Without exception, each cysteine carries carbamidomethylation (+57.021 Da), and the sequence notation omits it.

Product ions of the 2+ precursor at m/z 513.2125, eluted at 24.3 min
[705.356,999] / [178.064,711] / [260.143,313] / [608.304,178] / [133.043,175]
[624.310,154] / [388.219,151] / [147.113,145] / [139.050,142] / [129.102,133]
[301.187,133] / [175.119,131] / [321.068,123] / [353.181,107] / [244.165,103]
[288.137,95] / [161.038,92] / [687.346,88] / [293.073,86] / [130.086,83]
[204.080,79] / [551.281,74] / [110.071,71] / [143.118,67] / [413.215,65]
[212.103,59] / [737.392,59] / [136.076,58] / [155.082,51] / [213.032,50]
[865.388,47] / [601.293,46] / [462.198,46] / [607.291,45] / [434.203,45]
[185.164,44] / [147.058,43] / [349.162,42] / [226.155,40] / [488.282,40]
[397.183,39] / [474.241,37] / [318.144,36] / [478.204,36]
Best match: CCPGYSGPK (0.99)
Mods: only the fixed ones
Precursor error: -0.2 ppm
Bond coverage: 8 of 8
Protein: Multimerin-1 (MMRN1, Q13201)
Location: 271-279
Neutral mass: 1024.410 Da
Residues whose order the peaks leave open: none
Peak identities: 129.102 (y1-H2O), 130.086 (y1-NH3), 133.043 (a1), 136.076 (Y immonium), 147.113 (y1), 155.082 (internal-PG), 226.155 (y2-H2O), 244.165 (y2), 293.073 (a2), 301.187 (y3), 318.144 (internal-PGY), 321.068 (b2), 353.181 (y7^2+), 388.219 (y4), 462.198 (internal-PGYSG), 551.281 (y5), 608.304 (y6), 687.346 (y7-H2O), 705.356 (y7), 865.388 (y8)

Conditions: Sampled organism(s): Homo sapiens. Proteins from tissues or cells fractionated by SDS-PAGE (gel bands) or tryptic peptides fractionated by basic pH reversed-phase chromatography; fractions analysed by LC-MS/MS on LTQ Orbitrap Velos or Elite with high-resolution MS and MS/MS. Recorded for this sample: clinical group: histologically normal; time: adult; material: platelets; extract: SDS-PAGE gel protein fractionation; method: gel fractionation, LTQ Orbitrap Elite; fraction: 03. Proteins were proteolysed with trypsin. Fragmentation used: HCD.